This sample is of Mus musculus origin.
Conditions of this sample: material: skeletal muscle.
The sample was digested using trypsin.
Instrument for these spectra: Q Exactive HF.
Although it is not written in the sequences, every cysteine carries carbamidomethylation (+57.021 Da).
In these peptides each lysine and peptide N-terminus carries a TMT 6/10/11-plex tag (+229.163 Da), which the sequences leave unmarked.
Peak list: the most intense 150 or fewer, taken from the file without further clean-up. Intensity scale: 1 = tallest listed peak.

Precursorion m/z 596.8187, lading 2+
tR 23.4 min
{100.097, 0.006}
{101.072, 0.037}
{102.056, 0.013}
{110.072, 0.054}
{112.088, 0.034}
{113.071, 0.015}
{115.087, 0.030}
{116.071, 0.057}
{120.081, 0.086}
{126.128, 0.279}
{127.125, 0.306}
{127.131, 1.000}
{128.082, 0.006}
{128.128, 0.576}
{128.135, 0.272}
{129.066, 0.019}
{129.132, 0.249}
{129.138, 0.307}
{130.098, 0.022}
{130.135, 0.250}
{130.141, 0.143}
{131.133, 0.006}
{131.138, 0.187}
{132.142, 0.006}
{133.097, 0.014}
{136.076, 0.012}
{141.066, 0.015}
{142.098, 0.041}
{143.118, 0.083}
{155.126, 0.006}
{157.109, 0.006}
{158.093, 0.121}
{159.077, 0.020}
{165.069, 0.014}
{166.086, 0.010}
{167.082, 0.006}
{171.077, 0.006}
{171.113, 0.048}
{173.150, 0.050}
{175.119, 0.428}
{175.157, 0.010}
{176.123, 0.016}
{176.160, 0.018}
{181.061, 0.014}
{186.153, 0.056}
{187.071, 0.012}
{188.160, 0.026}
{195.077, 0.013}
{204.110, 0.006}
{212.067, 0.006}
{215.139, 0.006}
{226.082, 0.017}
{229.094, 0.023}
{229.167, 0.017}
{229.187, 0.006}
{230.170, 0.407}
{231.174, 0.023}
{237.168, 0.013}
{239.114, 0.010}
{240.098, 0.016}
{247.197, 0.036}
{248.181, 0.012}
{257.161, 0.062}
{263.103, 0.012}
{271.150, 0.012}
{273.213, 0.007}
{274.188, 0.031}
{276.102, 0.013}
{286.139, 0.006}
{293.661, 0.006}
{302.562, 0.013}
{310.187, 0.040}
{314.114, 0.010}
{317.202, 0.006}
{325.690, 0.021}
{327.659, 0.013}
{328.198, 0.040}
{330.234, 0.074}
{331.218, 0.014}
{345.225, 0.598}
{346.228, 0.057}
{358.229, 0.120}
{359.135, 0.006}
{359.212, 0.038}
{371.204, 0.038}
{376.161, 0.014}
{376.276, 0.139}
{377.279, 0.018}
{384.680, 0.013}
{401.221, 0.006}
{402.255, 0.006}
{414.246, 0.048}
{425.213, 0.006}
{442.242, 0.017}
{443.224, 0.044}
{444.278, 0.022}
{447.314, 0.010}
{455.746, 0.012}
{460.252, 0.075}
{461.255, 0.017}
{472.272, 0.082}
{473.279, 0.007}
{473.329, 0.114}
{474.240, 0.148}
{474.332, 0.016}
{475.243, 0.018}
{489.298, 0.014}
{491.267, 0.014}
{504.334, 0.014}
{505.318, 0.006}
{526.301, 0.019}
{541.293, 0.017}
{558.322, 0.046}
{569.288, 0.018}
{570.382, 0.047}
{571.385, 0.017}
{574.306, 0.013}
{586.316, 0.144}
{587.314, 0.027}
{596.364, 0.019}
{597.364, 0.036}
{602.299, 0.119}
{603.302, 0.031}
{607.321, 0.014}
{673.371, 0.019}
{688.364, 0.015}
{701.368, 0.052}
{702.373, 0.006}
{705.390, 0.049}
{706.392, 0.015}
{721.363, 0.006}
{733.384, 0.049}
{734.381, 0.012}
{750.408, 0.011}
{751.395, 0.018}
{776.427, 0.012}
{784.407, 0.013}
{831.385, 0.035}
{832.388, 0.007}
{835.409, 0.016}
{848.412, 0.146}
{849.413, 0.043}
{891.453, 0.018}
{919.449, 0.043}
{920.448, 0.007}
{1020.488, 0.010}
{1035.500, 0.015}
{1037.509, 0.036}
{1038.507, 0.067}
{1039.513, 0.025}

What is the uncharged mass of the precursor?
Mass (neutral) 1191.623 Da, computed as (m/z − 1.00728) × 2.

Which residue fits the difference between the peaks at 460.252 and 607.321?
The observed gap, 147.069, agrees with the residue mass of phenylalanine (F), 147.068.

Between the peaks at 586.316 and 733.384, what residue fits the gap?
The interval measures 147.068 and matches phenylalanine (F), residue mass 147.068.

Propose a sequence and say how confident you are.
QNNFN(+0.98)AVR
Certainty: 0.99
Competing matches: none found

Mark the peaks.
175.119: y1+, 274.188: y2+, 345.225: y3+, 460.252: y4+, 607.321: y5+, 721.363: y6+, 835.409: y7+, 358.229: b1+, 472.272: b2+, 586.316: b3+, 733.384: b4+, 848.412: b5+, 919.449: b6+, 157.109: y1-H2O+, 158.093: y1-NH3+, 257.161: y2-NH3+, 328.198: y3-NH3+, 442.242: y4-H2O+, 443.224: y4-NH3+, 569.288: b3-NH3+, 831.385: b5-NH3+, 330.234: a1+, 444.278: a2+, 558.322: a3+, 705.390: a4+, 891.453: a6+, 143.118: int(AV-CO), 159.077: int(N(+0.98)A-CO), 171.113: int(AV), 187.071: int(N(+0.98)A), 229.094: int(NN), 263.103: int(FN(+0.98)), 286.139: int(N(+0.98)AV), 376.161: int(NNF), 101.072: immonium Q, 112.088: immonium R-NH3, 120.081: immonium F, 230.170: cleaved tag, 126.128: reporter, 127.125: reporter, 127.131: reporter, 128.128: reporter, 128.135: reporter, 129.132: reporter, 129.138: reporter, 130.135: reporter, 130.141: reporter, 131.133: reporter, 131.138: reporter, 132.142: reporter isotope, 176.123: y1+ isotope, 231.174: cleaved tag isotope, 346.228: y3+ isotope, 461.255: y4+ isotope, 473.279: b2+ isotope, 587.314: b3+ isotope, 706.392: a4+ isotope, 734.381: b4+ isotope, 832.388: b5-NH3+ isotope, 849.413: b5+ isotope, 920.448: b6+ isotope

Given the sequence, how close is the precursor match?
Taking 596.8172 as the calculated m/z, the error equals +2.4 ppm.

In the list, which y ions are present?
y1, y2, y3, y4, y5, y6 and y7.

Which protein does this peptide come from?
Beta-galactosidase (lacZ, P00722, Escherichia coli), residues 382 to 389.